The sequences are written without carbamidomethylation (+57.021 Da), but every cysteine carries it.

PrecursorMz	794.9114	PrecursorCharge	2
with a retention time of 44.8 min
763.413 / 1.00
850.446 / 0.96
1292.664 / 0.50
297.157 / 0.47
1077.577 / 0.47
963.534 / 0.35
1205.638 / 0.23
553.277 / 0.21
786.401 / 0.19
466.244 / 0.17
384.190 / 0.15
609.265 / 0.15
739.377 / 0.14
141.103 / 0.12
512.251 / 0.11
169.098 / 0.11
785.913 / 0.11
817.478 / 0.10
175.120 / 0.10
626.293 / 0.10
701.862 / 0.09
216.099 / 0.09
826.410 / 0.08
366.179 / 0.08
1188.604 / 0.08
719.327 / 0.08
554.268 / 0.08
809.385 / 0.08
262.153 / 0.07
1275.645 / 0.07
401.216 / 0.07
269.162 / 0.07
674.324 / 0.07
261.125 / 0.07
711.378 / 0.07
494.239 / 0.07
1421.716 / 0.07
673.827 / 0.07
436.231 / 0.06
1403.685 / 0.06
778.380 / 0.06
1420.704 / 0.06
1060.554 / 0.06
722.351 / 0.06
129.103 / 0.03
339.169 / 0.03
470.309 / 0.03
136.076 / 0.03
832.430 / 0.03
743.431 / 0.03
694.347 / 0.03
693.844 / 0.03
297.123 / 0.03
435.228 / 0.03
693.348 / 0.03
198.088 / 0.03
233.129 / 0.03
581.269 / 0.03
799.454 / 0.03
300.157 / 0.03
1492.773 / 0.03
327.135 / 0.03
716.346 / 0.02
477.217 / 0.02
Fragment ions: y7 at 763.413 | y8 at 850.446 | y12 at 1292.664 | b3 at 297.157 | y10 at 1077.577 | y9 at 963.534 | y11 at 1205.638 | y5 at 553.277 | precursor-NH3 2+ at 786.401 | y4 at 466.244 | b4 at 384.190 | b6-NH3 at 609.265 | b7 at 739.377 | a2 at 141.103 | b5 at 512.251 | b2 at 169.098 | precursor-H2O 2+ at 785.913 | y1 at 175.120 | b6 at 626.293 | y13-H2O 2+ at 701.862 | int. QS at 216.099 | b8 at 826.410 | b4-H2O at 366.179 | y11-NH3 at 1188.604 | b8-NH3 at 809.385 | y2 at 262.153 | y12-NH3 at 1275.645 | a3 at 269.162 | a7 at 711.378 | b5-H2O at 494.239 | y10-NH3 at 1060.554 | b7-NH3 at 722.351 | y8-H2O at 832.430 | int. QS-H2O at 198.088
Likeliest peptide: PAQSQNLSPLSGFSR, probability 99%
Theoretical neutral mass: 1587.8005 Da
Precursor mass error: +4.9 ppm
Matched intensity: 83%
Bond coverage: 11 of 14
Taxon: Homo sapiens

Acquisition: Organism: Homo sapiens. Note that fragmentation was by HCD.